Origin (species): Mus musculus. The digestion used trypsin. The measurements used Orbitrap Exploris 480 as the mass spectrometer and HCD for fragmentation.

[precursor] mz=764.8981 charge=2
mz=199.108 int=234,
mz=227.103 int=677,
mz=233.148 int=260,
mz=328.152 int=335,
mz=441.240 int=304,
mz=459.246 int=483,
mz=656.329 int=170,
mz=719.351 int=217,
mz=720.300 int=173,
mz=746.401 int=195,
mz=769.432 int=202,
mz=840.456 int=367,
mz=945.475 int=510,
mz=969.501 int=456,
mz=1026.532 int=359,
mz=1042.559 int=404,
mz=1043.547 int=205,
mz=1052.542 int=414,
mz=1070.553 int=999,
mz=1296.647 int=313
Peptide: QRLEEIAETPETI, confident, 99%
PTMs: none
Molecular formula: C65H109N17O25
Share of listed intensity explained: 77%
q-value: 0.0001
Organism: Mus musculus
Measured neutral mass: 1527.782 Da
Marked peaks:
199.108  internal-TP
227.103  internal-PE
233.148  y2
328.152  internal-ETP
441.240  y4-H2O
459.246  y4
656.329  b5
769.432  b6
840.456  b7
969.501  b8
1042.559  a9
1052.542  b9-H2O
1070.553  b9
1296.647  b11